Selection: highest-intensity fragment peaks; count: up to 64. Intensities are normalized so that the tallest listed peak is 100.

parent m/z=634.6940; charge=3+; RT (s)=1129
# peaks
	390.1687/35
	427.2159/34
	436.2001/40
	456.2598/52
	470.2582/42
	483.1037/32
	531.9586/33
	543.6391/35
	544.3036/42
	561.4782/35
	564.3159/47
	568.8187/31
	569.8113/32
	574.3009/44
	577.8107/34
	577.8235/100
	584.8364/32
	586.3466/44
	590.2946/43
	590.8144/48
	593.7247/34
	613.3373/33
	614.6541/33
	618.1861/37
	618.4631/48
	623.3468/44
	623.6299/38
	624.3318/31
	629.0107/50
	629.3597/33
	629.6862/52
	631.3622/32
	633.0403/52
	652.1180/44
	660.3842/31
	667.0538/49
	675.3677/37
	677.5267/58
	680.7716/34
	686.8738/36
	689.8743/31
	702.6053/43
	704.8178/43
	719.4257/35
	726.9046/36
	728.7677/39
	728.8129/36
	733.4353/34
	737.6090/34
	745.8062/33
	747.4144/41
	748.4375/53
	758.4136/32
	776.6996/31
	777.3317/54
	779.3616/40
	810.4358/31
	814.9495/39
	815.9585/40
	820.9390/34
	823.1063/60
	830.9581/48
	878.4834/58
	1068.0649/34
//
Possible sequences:
1) GTLRYKGYSKALNGFVK (99%)
PTMs: none
Formula: C88H140N24O23
Monoisotopic mass: 1901.0523 Da
Error: +4.1 ppm
Matched intensity: 20%
Backbone bonds with an ion: 8 of 16
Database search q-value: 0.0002
Source protein: Alpha-aminoadipic semialdehyde synthase, mitochondrial (Aass, Q99K67)
Position in protein: 723-739
Protein's organism: Mus musculus
Neutral mass: 1901.060 Da
Stretches of unproven order: G1-L3, R4-K6, G7-Y8, S9-K10, G14-V16
Fragment annotation:
- 564.32: y5
- 748.44: y7
- 815.96: y14++
- 719.43: b6
- 470.26: b8++
- 577.82: b10++
- 613.34: b11++
- 726.90: b13++
- 878.48: b16++
- 574.30: b5-NH3
- 568.82: b10-H2O++

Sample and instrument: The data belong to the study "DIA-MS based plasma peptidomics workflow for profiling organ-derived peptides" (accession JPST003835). Taxon: Mus musculus. Experimental condition: material: liver; extract: endogenous peptide extract. No enzymatic digestion preceded the measurement of these peptides. For these measurements the instrument was timsTOF HT.